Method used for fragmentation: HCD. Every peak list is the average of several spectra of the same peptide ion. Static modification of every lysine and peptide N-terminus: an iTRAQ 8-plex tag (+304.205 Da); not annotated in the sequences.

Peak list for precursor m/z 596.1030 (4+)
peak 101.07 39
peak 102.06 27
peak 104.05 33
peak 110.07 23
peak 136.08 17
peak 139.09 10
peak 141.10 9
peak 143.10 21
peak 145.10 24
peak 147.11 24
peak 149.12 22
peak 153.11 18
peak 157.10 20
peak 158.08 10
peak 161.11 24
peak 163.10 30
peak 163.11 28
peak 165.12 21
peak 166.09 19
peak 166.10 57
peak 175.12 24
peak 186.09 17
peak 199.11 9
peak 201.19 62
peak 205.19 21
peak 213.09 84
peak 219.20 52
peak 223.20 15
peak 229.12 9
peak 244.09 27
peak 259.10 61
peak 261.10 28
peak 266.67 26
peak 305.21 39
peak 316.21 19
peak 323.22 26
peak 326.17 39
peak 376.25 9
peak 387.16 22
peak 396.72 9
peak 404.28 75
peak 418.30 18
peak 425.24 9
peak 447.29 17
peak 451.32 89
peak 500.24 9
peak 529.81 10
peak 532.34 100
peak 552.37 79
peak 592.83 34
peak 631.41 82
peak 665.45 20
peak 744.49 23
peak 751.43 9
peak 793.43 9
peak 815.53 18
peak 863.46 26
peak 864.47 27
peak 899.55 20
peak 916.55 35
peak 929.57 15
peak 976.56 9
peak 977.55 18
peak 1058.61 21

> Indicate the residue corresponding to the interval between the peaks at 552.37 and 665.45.
The gap equals 113.08 and corresponds to leucine or isoleucine (L/I), which has a residue mass of 113.08.

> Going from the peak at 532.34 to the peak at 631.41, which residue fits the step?
That is a gap of 99.07, so it matches valine (V) (residue mass 99.07).

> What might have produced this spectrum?
#1 VQVIANEPDLVSFLTK | very strong, 99%

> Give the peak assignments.
immonium Q	101.07
immonium E	102.06
whole tag	305.21
internal PDL	326.17
b1+	404.28
internal PDLV	425.24
y1+	451.32
b2+	532.34
y2+	552.37
b3+	631.41
y3+	665.45
b4+	744.49
b5+	815.53
y5+	899.55
b6+	929.57
b7+	1058.61

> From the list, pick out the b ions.
b1, b2, b3, b4, b5, b6 and b7.

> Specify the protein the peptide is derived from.
Adenosine deaminase (add, P22333), residues 47 to 62.

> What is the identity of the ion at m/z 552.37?
m/z 552.37 represents y2+, namely the last 2 residues (TK), charge 1+.

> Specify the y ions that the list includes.
y1, y2, y3 and y5.